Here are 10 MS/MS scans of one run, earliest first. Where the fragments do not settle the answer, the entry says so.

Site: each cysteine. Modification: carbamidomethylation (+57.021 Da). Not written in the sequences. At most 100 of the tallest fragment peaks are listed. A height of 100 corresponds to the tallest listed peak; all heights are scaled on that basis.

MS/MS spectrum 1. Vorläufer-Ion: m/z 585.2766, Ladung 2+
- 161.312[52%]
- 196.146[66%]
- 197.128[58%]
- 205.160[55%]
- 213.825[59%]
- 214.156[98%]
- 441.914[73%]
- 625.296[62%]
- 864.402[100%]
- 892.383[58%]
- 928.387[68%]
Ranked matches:
1) QLSTDTTM[+15.9949]TR	uncertain, 60%
Neutral mass: 1168.539 Da
Annotation:
- 214.16: a2
- 625.30: y5
- 864.40: y8-CH4SO
- 928.39: y8

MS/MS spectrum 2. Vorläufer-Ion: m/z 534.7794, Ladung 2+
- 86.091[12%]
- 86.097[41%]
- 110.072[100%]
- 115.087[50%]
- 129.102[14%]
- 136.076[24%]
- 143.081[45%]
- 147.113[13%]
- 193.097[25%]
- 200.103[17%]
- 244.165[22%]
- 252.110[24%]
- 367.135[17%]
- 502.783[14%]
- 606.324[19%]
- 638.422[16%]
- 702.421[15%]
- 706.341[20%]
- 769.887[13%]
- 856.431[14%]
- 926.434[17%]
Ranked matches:
1) HNDPIVM[+15.9949]VK	probable, 90%
Calculated monoisotopic mass: 1067.5434 Da
Precursor error: +0.8 ppm
Neutral mass: 1067.544 Da
Annotation:
- 86.10: Imm-L/I
- 110.07: Imm-H
- 129.10: y1-H2O
- 147.11: y1
- 252.11: b2
- 367.14: b3
- 502.78: precursor-CH4SO++
- 638.42: y6-CH4SO
- 702.42: y6

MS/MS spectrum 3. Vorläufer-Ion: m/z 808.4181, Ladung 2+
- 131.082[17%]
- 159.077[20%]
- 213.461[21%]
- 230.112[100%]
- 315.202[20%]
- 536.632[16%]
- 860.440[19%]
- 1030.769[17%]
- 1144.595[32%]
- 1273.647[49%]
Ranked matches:
1) SAAIEGNIAKADEAQK	probable, 90%
Calculated monoisotopic mass: 1614.8213 Da
Precursor error: +0.2 ppm
Neutral mass: 1614.822 Da
Annotation:
- 131.08: a2
- 159.08: b2
- 230.11: b3
- 860.44: y8
- 1144.60: y11
- 1273.65: y12

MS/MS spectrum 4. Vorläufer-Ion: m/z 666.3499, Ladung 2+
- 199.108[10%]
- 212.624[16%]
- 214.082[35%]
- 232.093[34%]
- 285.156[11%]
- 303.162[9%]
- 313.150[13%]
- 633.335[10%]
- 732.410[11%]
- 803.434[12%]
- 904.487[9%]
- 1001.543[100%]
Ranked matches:
1) SGSVPTAVSANVSR	probable, 90%
Calculated monoisotopic mass: 1330.6841 Da
Precursor error: +0.9 ppm
Neutral mass: 1330.685 Da
Annotation:
- 199.11: internal-PT
- 214.08: b3-H2O
- 232.09: b3
- 285.16: internal-ANV
- 313.15: b4-H2O
- 633.34: y6
- 732.41: y7
- 803.43: y8
- 904.49: y9
- 1001.54: y10

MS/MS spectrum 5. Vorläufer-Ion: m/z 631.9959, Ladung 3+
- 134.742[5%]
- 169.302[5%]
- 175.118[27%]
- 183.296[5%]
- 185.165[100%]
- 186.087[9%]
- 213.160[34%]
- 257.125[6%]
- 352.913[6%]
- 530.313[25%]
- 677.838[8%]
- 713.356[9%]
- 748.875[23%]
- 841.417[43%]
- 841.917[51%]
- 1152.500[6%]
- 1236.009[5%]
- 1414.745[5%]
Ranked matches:
1) IVGQAAMEHAAGLDAQRR	probable, 90%
Calculated monoisotopic mass: 1892.9639 Da
Precursor error: +1.0 ppm
Neutral mass: 1892.966 Da
Annotation:
- 175.12: y1
- 185.17: a2
- 186.09: internal-GQ
- 213.16: b2
- 257.13: internal-GQA
- 530.31: y4
- 677.84: y12++
- 713.36: y13++
- 748.88: y14++
- 841.42: y16++
- 841.92: y16++ M+1

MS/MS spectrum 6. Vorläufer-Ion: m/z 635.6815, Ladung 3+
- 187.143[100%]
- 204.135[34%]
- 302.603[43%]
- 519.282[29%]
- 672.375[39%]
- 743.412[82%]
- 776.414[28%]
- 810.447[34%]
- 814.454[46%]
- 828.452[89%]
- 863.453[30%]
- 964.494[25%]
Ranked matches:
1) TINRLETITSGSISIDGK	probable, 90%
Calculated monoisotopic mass: 1904.0215 Da
Precursor error: +0.6 ppm
Neutral mass: 1904.023 Da
Annotation:
- 187.14: a2
- 204.14: y2
- 519.28: y5
- 776.41: y8
- 810.45: b7-H2O
- 828.45: b7
- 863.45: y9
- 964.49: y10

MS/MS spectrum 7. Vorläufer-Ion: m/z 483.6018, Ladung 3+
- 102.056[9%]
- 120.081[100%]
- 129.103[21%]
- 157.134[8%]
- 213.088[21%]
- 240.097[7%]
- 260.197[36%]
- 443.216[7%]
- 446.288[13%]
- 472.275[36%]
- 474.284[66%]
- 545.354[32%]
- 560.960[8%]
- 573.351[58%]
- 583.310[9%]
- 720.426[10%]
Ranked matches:
1) RVFAVFEQPDLK	probable, 90%
Calculated monoisotopic mass: 1447.7823 Da
Precursor error: +0.8 ppm
Neutral mass: 1447.784 Da
Annotation:
- 102.06: Imm-E
- 120.08: b2-NH3++
- 129.10: y1-H2O
- 213.09: internal-PD
- 260.20: y2
- 446.29: a4
- 472.28: y4
- 474.28: b4
- 545.35: a5
- 573.35: b5
- 583.31: y5-NH3
- 720.43: b6

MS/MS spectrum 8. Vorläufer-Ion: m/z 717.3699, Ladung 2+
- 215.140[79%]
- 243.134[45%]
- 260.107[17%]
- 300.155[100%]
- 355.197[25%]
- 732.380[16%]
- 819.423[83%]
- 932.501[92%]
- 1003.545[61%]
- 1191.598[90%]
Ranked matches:
1) IEGMALSDATNALK	probable, 90%
Calculated monoisotopic mass: 1432.7232 Da
Precursor error: +1.4 ppm
Neutral mass: 1432.725 Da
Annotation:
- 215.14: a2
- 243.13: b2
- 260.11: internal-GMA
- 300.16: b3
- 732.38: y7
- 819.42: y8
- 932.50: y9
- 1003.55: y10
- 1191.60: y12

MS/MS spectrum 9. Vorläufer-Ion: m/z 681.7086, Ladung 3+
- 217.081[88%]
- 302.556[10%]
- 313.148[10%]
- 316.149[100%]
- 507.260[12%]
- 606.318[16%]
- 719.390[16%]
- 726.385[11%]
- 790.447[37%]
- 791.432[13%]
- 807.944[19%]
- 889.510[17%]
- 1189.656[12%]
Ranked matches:
1) TDVLPAGSLDGKVALVTGSSR	probable, 90%
Calculated monoisotopic mass: 2042.1008 Da
Precursor error: +1.6 ppm
Neutral mass: 2042.104 Da
Annotation:
- 217.08: b2
- 313.15: internal-PAGS
- 316.15: b3
- 507.26: y5
- 606.32: y6
- 719.39: b15++
- 790.45: y8
- 807.94: y17++
- 889.51: y9
- 1189.66: y12

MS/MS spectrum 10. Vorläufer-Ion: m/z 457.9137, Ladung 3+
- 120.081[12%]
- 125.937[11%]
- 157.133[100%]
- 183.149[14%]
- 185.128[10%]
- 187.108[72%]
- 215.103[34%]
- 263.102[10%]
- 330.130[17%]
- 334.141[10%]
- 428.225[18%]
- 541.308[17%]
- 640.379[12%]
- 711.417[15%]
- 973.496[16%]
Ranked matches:
1) ALDVDFAVLSGHK	secure, 99%
Calculated monoisotopic mass: 1370.7194 Da
Precursor error: -0.1 ppm
Neutral mass: 1370.719 Da
Annotation:
- 120.08: Imm-F
- 157.13: a2
- 185.13: b2
- 187.11: internal-DV-CO
- 215.10: internal-DV
- 263.10: internal-DF
- 330.13: internal-DVD
- 334.14: internal-DFA
- 428.23: y4
- 541.31: y5
- 640.38: y6
- 711.42: y7
- 973.50: y9

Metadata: The sample originates from Microbacterium sp. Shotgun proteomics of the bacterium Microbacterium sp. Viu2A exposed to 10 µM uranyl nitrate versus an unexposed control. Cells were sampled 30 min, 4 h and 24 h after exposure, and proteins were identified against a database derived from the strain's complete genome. Sample details: strain: Viu2A. Cleavage enzyme: trypsin. Spectrometer: Q Exactive HF.